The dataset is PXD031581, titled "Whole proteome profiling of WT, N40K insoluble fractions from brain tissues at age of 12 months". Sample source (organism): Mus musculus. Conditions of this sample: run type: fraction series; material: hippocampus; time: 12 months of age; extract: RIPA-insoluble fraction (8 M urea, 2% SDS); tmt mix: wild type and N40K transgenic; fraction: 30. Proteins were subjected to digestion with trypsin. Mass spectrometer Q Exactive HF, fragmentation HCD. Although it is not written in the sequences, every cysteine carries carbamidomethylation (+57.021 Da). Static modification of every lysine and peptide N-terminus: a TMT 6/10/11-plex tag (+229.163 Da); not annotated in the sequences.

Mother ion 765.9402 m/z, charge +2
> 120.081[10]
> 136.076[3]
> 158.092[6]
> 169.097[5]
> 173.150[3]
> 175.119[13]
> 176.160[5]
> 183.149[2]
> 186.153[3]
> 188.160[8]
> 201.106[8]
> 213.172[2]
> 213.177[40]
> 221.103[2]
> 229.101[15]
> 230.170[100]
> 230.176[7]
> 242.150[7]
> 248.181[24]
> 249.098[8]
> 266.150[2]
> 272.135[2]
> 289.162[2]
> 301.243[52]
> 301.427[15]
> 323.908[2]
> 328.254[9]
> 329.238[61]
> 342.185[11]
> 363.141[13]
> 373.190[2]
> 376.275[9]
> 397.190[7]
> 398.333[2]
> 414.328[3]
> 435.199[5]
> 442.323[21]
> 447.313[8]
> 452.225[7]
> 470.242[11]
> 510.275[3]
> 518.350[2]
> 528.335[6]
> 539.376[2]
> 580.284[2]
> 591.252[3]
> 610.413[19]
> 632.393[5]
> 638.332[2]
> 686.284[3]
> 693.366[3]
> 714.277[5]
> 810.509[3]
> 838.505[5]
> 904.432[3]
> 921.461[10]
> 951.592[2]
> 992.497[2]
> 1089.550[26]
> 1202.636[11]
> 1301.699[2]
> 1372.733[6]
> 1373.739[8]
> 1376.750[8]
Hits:
* VLPAPMLQYGGR (prob. 0.99)
Formula: C67[13C]4H116N17[15N]O17S | Monoisotopic mass: 1529.8591 Da | Error: +4.4 ppm | Explained intensity: 61% | Cleavages seen: 9 of 11 | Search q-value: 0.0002
Peak labels:
> 120.081[10] <n/a>
> 136.076[3] <immonium Y>
> 158.092[6] <y1-17>
> 169.097[5] <n/a>
> 173.150[3] <n/a>
> 175.119[13] <y1>
> 176.160[5] <n/a>
> 183.149[2] <n/a>
> 186.153[3] <n/a>
> 188.160[8] <n/a>
> 201.106[8] <n/a>
> 213.172[2] <n/a>
> 213.177[40] <n/a>
> 221.103[2] <n/a>
> 229.101[15] <n/a>
> 230.170[100] <whole tag>
> 230.176[7] <n/a>
> 242.150[7] <n/a>
> 248.181[24] <n/a>
> 249.098[8] <n/a>
> 266.150[2] <internal-PAP>
> 272.135[2] <y3-17>
> 289.162[2] <y3>
> 301.243[52] <a1>
> 301.427[15] <n/a>
> 323.908[2] <n/a>
> 328.254[9] <n/a>
> 329.238[61] <b1>
> 342.185[11] <internal-PML>
> 363.141[13] <n/a>
> 373.190[2] <internal-MLQ>
> 376.275[9] <n/a>
> 397.190[7] <internal-PAPM>
> 398.333[2] <n/a>
> 414.328[3] <a2>
> 435.199[5] <y4-17>
> 442.323[21] <b2>
> 447.313[8] <n/a>
> 452.225[7] <y4>
> 470.242[11] <internal-PMLQ>
> 510.275[3] <internal-PAPML>
> 518.350[2] <n/a>
> 528.335[6] <n/a>
> 539.376[2] <b3>
> 580.284[2] <y5>
> 591.252[3] <n/a>
> 610.413[19] <b4>
> 632.393[5] <n/a>
> 638.332[2] <internal-PAPMLQ>
> 686.284[3] <n/a>
> 693.366[3] <y6>
> 714.277[5] <n/a>
> 810.509[3] <a6>
> 838.505[5] <b6>
> 904.432[3] <y8-17>
> 921.461[10] <y8>
> 951.592[2] <b7>
> 992.497[2] <y9>
> 1089.550[26] <y10>
> 1202.636[11] <y11>
> 1301.699[2] <n/a>
> 1372.733[6] <n/a>
> 1373.739[8] <n/a>
> 1376.750[8] <n/a>